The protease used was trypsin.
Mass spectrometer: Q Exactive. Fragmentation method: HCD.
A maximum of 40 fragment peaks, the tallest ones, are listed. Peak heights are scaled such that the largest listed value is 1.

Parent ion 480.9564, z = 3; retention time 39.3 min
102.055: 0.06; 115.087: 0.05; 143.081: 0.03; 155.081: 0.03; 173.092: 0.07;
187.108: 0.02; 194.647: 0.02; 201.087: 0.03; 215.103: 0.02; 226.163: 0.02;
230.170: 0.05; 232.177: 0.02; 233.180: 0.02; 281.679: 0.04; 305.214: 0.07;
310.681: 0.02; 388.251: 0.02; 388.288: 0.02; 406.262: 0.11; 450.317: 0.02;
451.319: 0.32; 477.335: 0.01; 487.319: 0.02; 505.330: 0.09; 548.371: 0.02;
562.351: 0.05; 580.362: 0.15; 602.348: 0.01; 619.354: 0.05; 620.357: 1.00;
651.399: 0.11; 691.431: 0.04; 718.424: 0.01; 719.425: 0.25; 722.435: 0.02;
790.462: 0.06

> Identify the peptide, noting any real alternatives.
[TMTpro]-TVDVAAEK[TMTpro]
Confidence: 0.99

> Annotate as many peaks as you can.
y1 = 451.319, y1^2 = 226.163, y2 = 580.362, y3 = 651.399, y4 = 722.435, b1 = 406.262, b2 = 505.330, b3 = 620.357, b4 = 719.425, b5 = 790.462, y2-H2O = 562.351, y2-H2O^2 = 281.679, b2-H2O = 487.319, b3-H2O = 602.348, a2 = 477.335, a4 = 691.431, internal AA-CO = 115.087, internal AA = 143.081, internal AE-CO = 173.092, internal VD-CO = 187.108, internal AE = 201.087, internal VD = 215.103, immonium E = 102.055, tag ion = 305.214

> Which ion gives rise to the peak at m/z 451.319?
You are looking at y1 at m/z 451.319, which corresponds to the last residue (K), charge 1+.

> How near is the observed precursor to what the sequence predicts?
By calculation the m/z is 480.9566, which means an error of -0.5 ppm.